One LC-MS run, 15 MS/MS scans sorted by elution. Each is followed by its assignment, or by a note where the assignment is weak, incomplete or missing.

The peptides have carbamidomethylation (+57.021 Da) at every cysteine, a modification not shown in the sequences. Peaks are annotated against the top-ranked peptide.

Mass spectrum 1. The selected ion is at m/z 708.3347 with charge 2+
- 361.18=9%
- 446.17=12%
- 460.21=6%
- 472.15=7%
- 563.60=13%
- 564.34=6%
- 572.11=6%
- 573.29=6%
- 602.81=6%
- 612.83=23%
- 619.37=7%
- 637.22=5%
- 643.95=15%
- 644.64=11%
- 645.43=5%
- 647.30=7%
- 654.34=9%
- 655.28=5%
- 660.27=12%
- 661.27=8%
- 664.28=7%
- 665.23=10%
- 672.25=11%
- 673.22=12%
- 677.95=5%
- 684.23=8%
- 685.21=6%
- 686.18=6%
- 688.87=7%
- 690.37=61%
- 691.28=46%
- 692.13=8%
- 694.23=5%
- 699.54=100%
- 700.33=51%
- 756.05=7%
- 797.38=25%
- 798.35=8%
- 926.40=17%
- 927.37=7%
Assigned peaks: y3 361.18 | y4 460.21 | b4-18 472.15 | y5 573.29 | y11^2 643.95 | y6 660.27 | prec-18^2 699.54 | y7 797.38 | y7 isotope 798.35 | y8 926.40 | y8 isotope 927.37
Best match: ECTVEHSIVGER (99%)
Modifications: only the fixed ones
Precursor mass error: +2.7 ppm
Explained intensity: 36%
Precursor neutral mass: 1414.655 Da
Order taken from the database: C2-V4, G10-R12

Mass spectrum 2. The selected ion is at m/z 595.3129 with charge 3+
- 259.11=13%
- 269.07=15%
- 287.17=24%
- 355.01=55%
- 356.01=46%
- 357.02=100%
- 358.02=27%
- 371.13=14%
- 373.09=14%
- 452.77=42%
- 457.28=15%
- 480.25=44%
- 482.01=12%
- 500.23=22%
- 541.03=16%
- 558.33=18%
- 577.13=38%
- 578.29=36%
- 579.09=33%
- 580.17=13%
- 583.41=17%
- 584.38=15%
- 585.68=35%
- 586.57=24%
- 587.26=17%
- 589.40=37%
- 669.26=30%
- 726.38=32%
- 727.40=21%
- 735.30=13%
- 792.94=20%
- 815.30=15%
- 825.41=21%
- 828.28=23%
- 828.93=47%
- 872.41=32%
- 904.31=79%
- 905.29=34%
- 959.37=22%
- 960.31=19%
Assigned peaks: y3 371.13 | y9^2 480.25 | y4 500.23 | y11^2 558.33 | prec-18^3 589.40 | b7 669.26 | b8 726.38 | y16^2 792.94 | y7 815.30 | b9 825.41 | y17^2 828.28 | y8 872.41 | y9 959.37
Best match: KAGAEVIGVSGDTVESHK (99%)
Modifications: none
Precursor mass error: +3.2 ppm
Explained intensity: 29%
Precursor neutral mass: 1782.917 Da
Order taken from the database: G3-I7, D12-V14, S16-K18

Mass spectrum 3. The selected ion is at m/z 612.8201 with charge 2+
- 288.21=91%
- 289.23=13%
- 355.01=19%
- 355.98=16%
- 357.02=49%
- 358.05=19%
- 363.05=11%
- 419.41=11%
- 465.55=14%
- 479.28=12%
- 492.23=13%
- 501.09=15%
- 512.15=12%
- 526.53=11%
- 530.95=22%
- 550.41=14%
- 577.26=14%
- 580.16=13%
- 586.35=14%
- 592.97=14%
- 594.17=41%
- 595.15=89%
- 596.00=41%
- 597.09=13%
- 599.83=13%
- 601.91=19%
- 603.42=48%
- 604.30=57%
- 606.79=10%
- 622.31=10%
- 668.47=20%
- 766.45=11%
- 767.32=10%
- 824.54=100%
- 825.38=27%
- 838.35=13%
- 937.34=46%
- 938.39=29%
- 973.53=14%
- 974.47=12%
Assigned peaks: y2 288.21 | b3-18 363.05 | y5-17 586.35 | y5 603.42 | b5 622.31 | b8 937.34 | b8 isotope 938.39 | y8 973.53
Best match: HNEIQTVDIR (90%)
Modifications: none
Precursor mass error: -0.2 ppm
Explained intensity: 26%
Precursor neutral mass: 1223.626 Da
Order taken from the database: H1-N2, E3-Q5, T6-D8, I9-R10

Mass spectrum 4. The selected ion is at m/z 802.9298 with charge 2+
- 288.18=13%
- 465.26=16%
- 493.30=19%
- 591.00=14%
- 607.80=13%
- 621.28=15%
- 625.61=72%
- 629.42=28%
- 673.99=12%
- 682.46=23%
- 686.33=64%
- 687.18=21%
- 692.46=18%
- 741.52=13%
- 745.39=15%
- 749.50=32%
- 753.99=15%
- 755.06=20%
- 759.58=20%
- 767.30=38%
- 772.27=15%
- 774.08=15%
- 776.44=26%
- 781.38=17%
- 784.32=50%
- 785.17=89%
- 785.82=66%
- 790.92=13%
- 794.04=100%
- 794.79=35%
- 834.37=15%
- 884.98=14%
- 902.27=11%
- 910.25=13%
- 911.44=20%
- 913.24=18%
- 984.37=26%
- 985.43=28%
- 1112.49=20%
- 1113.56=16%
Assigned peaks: a4 465.26 | b4 493.30 | b5 621.28 | y13^2 625.61 | y7 629.42 | y8 686.33 | y8 isotope 687.18 | b6 692.46 | y9 785.17 | prec-18^2 794.04 | prec-17^2 794.79 | y10 913.24 | y11 984.37 | y12 1112.49
Best match: ELIHQAQVGGPSAAAR (90%)
Modifications: none
Precursor mass error: +1.2 ppm
Explained intensity: 50%
Precursor neutral mass: 1603.845 Da
Order taken from the database: E1-I3, G10-R16

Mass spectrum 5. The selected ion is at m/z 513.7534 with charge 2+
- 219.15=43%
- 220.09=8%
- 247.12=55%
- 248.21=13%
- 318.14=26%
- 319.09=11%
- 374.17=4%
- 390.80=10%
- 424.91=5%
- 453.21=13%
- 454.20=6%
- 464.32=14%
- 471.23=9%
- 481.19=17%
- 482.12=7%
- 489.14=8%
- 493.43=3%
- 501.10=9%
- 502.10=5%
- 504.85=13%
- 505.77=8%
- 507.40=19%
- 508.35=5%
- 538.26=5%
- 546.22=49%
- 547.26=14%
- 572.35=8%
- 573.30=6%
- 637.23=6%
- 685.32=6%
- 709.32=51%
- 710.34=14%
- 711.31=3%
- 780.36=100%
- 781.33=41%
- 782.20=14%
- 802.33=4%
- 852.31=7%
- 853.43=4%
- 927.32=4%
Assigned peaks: a2 219.15 | b2 247.12 | b3 318.14 | y3 374.17 | y7^2 390.80 | a4 453.21 | y8^2 464.32 | y4-18 471.23 | b4 481.19 | b4 isotope 482.12 | y4 489.14 | prec-18^2 504.85 | b5 538.26 | y5 546.22 | y5 isotope 547.26 | y6 709.32 | y6 isotope 710.34 | y7 780.36 | y7 isotope 781.33 | b8 852.31 | b8 isotope 853.43 | y8 927.32
Best match: VFAYGDAQR (99%)
Modifications: none
Precursor mass error: -0.8 ppm
Explained intensity: 78%
Precursor neutral mass: 1025.492 Da
Order taken from the database: A7-Q8

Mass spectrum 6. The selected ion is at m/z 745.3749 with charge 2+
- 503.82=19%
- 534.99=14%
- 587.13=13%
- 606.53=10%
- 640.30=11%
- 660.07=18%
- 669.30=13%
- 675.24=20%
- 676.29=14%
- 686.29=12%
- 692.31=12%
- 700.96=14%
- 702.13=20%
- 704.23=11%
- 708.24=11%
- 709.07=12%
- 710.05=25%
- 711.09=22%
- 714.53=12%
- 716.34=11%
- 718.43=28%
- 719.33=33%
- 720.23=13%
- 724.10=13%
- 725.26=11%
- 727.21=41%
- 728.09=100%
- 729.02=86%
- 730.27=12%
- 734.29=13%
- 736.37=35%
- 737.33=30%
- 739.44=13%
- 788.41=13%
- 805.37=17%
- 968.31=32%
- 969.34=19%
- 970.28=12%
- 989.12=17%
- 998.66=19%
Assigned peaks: y6 675.24 | b6 702.13 | prec-18^2 736.37 | y7 788.41
Best match: NLEDETLSDNIVK (60%)
Precursor neutral mass: 1488.735 Da

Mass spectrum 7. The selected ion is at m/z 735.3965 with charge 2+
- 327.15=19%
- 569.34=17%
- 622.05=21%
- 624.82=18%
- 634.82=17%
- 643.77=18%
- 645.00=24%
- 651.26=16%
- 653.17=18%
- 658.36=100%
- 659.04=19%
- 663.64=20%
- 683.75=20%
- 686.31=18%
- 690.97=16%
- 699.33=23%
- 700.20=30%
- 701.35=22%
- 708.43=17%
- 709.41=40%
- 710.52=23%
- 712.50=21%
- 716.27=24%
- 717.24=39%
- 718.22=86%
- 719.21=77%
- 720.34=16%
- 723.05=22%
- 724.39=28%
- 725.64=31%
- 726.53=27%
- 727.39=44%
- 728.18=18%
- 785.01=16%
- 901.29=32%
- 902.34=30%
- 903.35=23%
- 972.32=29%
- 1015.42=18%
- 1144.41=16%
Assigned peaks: b3 327.15 | y11^2 622.05 | b6-18 651.26 | y6 686.31 | y9 1015.42
Best match: NLVQITDPAEIEK (90%)
Modifications: none
Precursor mass error: +0.8 ppm
Explained intensity: 8%
Precursor neutral mass: 1468.778 Da
Order taken from the database: N1-L2, I5-D7, P8-K13

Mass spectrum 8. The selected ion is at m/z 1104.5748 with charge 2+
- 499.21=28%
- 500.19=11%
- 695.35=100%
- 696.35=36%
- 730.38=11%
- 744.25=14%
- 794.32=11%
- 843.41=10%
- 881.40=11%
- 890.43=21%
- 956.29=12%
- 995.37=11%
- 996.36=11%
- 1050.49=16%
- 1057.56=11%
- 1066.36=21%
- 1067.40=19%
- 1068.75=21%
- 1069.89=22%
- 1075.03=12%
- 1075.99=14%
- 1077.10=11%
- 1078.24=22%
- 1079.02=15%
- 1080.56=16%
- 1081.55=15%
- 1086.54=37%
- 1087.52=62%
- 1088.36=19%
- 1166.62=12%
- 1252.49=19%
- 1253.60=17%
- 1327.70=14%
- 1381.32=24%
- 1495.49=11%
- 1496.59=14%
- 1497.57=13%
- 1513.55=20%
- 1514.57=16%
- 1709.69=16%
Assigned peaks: y5 499.21 | y7 695.35 | y7 isotope 696.35 | y8 794.32 | y9 881.40 | b10 956.29 | y10 995.37 | y11 1066.36 | y13 1252.49 | y13 isotope 1253.60 | b14 1327.70 | b16-18 1495.49 | b16-17 1496.59 | b16-17 isotope 1497.57 | b16 1513.55 | b16 isotope 1514.57 | b18 1709.69
Best match: APTMVANGDVSVANSVPVPVAGR (90%)
Modifications: none
Precursor mass error: -0.8 ppm
Explained intensity: 46%
Precursor neutral mass: 2207.135 Da
Order taken from the database: A1-V10, S11-V12, P17-V18, P19-R23

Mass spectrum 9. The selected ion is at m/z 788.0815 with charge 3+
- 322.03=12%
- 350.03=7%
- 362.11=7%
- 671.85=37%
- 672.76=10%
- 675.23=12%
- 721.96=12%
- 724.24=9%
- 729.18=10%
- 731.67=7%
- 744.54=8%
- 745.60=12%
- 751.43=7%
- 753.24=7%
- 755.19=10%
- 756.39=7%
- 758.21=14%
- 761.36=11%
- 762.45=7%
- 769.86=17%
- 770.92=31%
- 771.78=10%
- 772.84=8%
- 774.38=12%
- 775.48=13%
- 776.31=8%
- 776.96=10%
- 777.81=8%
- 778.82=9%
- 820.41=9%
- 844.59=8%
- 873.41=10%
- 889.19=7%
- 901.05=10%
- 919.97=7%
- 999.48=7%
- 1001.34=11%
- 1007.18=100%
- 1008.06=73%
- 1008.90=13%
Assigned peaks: a2 322.03 | b2 350.03 | y3 362.11 | y19^3 671.85 | y6 675.23 | y14^2 729.18 | b13^2 745.60 | y7 774.38 | b15^2 844.59 | y8 873.41 | b16^2 901.05 | b18^2 1001.34 | y19^2 1007.18
Best match: WYPTLEDGDNKGIVVLVTSQK (90%)
Modifications: none
Precursor mass error: +0.4 ppm
Explained intensity: 42%
Precursor neutral mass: 2361.223 Da
Order taken from the database: W1-Y2, P3-D7, G8-I13, V17-T18, S19-K21

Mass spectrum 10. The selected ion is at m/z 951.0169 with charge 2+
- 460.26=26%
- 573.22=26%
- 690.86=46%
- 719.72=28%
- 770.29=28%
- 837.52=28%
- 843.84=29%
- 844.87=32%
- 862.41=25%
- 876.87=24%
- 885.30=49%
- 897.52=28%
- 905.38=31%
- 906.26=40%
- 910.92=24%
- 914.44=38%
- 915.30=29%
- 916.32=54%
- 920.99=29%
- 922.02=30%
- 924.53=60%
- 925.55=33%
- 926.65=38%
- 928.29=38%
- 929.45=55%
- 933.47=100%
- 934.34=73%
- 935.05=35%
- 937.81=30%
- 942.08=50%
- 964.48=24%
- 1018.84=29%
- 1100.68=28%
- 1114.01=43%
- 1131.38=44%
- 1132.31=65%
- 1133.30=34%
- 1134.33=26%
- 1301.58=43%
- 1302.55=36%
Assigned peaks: y4 460.26 | y5 573.22 | b8 770.29 | y16^2 843.84 | b9 885.30 | y8-18 897.52 | prec-18^2 942.08 | y10 1131.38 | y12 1301.58 | y12 isotope 1302.55
Best match: TLAENAGLDTQDVIISLK (90%)
Modifications: none
Precursor mass error: +2.1 ppm
Explained intensity: 24%
Precursor neutral mass: 1900.019 Da
Order taken from the database: T1-L2, A3-A6, G7-L8, T10-V13, I15-K18

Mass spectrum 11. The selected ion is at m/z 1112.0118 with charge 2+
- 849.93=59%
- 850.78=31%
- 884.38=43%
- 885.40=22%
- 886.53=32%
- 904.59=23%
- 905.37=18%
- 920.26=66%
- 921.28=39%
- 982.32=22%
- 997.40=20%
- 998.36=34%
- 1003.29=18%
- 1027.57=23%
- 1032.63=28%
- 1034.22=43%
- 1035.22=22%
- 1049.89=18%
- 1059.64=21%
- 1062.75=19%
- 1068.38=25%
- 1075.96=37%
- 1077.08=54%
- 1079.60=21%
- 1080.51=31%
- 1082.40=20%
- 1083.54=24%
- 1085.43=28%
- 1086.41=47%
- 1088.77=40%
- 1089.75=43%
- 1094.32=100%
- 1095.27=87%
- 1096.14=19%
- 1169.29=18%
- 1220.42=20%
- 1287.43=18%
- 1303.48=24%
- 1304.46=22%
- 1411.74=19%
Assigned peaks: y15^2 884.38 | y8 920.26 | y8 isotope 921.28 | y17^2 997.40 | b10 1003.29 | y9 1034.22 | y9 isotope 1035.22 | y19^2 1068.38 | y10 1220.42 | b12 1303.48 | b12 isotope 1304.46
Best match: SAALIGDFNNWNPDADVM(+15.99)TR (90%)
Modifications: oxidation on M18
Precursor mass error: +1.3 ppm
Explained intensity: 26%
Precursor neutral mass: 2222.009 Da
Order taken from the database: G6-N10, P13-R20

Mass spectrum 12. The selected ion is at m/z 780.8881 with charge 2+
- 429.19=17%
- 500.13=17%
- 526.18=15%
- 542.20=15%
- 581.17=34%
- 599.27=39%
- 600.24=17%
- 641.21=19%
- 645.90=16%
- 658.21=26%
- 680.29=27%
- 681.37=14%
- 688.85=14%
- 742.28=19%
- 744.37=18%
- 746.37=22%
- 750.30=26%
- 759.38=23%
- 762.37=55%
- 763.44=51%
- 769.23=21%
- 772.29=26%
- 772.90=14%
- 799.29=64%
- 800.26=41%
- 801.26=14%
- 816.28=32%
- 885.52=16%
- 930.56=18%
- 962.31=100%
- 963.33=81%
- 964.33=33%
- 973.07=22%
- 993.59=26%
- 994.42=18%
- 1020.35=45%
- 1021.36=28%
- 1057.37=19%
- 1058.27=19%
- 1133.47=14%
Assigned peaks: b5 500.13 | y4 526.18 | b6-18 581.17 | b6 599.27 | b6 isotope 600.24 | y5 641.21 | y12^2 688.85 | y6 742.28 | b7-18 744.37 | b7 762.37 | y7 799.29 | y7 isotope 800.26 | y8 962.31
Best match: ALVDTVYGTDFGFR (99%)
Modifications: none
Precursor mass error: -0.2 ppm
Explained intensity: 40%
Precursor neutral mass: 1559.762 Da
Order taken from the database: A1-L2, V3-T5, F11-R14

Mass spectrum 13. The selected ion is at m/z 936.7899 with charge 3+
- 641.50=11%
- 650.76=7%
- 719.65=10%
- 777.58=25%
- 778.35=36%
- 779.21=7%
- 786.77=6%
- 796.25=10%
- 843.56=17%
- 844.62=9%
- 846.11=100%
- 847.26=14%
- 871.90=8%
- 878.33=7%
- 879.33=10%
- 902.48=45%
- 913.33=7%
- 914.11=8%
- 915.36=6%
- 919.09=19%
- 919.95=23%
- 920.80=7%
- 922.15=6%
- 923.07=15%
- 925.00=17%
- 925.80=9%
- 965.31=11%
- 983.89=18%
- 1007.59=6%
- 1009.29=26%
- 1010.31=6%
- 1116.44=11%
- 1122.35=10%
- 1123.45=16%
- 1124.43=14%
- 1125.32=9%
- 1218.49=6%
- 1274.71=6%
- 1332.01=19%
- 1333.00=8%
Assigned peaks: b13-18^2 641.50 | b16-18^2 778.35 | b16^2 786.77 | b17^2 843.56 | b18^2 871.90 | y7 878.33 | b19-18^2 913.33 | y8 965.31 | b21-18^2 1007.59 | y10 1123.45 | b26^2 1332.01
Best match: VGQAIDSNDLNTASSVLGTSTDTDWIK (60%)
Precursor neutral mass: 2807.348 Da

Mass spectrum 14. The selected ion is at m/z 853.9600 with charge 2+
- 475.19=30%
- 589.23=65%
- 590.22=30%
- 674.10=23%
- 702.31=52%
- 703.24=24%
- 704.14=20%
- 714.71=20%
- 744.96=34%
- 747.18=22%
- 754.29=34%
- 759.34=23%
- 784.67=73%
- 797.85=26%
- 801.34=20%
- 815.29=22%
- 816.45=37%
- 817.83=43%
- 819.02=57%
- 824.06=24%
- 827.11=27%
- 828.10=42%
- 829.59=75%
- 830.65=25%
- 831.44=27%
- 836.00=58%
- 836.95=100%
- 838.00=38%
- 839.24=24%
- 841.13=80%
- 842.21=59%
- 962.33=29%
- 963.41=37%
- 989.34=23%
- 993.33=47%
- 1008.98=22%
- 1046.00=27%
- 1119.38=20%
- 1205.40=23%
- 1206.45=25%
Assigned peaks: y4 475.19 | y5 589.23 | y5 isotope 590.22 | y6 702.31 | y6 isotope 703.24 | y13^2 797.85 | y7-18 831.44 | y8 962.33
Best match: LFQLNELFLNEAQK (90%)
Modifications: none
Precursor mass error: +0.9 ppm
Explained intensity: 19%
Precursor neutral mass: 1705.905 Da
Order taken from the database: F2-E6, L7-F8, E11-K14

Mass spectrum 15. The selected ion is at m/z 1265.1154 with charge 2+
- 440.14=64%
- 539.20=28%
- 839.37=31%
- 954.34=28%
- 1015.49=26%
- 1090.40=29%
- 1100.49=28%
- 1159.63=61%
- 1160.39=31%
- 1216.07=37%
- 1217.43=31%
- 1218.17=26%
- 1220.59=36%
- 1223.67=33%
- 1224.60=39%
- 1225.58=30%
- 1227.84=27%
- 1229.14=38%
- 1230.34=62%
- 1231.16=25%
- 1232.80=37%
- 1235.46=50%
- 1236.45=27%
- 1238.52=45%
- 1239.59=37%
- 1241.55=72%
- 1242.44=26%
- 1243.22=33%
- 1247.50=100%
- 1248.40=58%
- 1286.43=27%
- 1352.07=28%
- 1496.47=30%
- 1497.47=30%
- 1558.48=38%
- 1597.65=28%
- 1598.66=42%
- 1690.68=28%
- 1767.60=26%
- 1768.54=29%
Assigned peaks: y4 440.14 | y5 539.20 | y8 839.37 | y9 954.34 | b10-18 1015.49 | b11 1090.40 | y15 1496.47 | y15 isotope 1497.47 | y16 1597.65 | b17 1690.68 | y18 1767.60 | y18 isotope 1768.54
Best match: IGDFVDDGLTGGIDSIDGGWVPAPR (90%)
Modifications: none
Precursor mass error: -0.8 ppm
Explained intensity: 25%
Precursor neutral mass: 2528.216 Da
Order taken from the database: I1-D7, G8-L9, G12-I16, G18-W20, P22-R25

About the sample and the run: enzyme=trypsin. Fragmentation: CID. Fragment tolerance: 0.5 m/z.